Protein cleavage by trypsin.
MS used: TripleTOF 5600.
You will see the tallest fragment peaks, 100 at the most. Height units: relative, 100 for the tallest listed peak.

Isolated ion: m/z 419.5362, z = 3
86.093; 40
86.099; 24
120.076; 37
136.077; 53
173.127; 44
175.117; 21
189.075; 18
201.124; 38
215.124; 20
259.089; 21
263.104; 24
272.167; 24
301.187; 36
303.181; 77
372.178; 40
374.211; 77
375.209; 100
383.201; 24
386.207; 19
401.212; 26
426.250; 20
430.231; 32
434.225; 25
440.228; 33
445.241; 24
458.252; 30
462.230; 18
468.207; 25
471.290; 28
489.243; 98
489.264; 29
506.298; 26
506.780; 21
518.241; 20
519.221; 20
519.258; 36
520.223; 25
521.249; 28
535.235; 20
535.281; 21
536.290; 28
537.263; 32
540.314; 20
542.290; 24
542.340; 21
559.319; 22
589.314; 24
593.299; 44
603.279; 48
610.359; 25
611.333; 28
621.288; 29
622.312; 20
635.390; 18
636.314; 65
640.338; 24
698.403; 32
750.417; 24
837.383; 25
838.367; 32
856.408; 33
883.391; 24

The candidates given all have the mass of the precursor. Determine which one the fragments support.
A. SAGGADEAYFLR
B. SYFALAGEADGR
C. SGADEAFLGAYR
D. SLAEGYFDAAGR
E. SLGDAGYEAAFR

D, which is SLAEGYFDAAGR. Matched b and y ions: 2 for A, 1 for B, 2 for C, 9 for D and 3 for E.

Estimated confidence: high, 99%
Peak identities: imm. L/I at 86.099, imm. Y at 136.077, a_2+ at 173.127, y_1+ at 175.117, b_2+ at 201.124, y_3+ at 303.181, y_4+ at 374.211, y_5+ at 489.243, y_10-NH3++ at 520.223, a_6+ at 593.299, b_6-H2O+ at 603.279, b_6+ at 621.288, y_6+ at 636.314, y_8+ at 856.408, b_8+ at 883.391